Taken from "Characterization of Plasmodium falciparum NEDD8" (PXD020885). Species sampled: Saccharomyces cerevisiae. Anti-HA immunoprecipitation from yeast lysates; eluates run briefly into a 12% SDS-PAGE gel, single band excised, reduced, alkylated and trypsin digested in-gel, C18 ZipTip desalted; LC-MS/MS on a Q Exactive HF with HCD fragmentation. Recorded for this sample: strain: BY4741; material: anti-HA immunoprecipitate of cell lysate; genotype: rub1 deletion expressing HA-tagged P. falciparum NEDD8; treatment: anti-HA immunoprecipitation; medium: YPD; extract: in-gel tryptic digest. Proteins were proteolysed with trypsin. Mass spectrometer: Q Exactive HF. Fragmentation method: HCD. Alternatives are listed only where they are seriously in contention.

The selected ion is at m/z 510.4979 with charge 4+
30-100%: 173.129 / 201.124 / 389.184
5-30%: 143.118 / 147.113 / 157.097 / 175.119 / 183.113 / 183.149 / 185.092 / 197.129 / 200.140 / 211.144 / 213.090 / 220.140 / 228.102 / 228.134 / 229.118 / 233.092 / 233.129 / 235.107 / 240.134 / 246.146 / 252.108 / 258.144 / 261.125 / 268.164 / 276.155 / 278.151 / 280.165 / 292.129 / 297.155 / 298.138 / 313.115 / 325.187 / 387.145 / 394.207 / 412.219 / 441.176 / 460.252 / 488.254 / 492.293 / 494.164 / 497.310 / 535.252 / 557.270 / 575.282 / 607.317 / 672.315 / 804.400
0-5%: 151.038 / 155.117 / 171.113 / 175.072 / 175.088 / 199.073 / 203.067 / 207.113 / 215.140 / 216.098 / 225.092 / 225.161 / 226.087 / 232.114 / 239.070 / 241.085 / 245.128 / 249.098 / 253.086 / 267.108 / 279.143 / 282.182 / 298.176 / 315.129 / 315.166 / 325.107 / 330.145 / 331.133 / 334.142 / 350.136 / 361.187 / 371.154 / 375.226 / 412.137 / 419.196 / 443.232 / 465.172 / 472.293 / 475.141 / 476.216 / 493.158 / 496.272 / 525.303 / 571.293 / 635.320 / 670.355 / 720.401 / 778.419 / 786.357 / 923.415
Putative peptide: SPLGGIFSDIEHNHC[+57.0215]VEK
Estimated probability: 0.99
Calculated monoisotopic mass: 2037.9578 Da
Matched intensity: 28%
Backbone bonds with an ion: 12 of 17
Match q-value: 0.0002
Protein match: 5'-3' exoribonuclease 1 (XRN1, P22147)
Residues the ladder does not order: S1-P2, F7-D9, I10-E11
Assigned peaks: y1 at 147.113; a2 at 157.097; b2 at 185.092; int LGG at 228.134; y2-H2O at 258.144; int PLG at 268.164; y2 at 276.155; b3-H2O at 280.165; b3 at 298.176; int PLGG at 325.187; int FSD at 350.136; y3 at 375.226; y9³⁺ at 389.184; b5-H2O at 394.207; int NHC[+57.0215] at 412.137; b5 at 412.219; a6 at 497.310; b6 at 525.303; y4 at 535.252; y5 at 672.315; y6 at 786.357; y7 at 923.415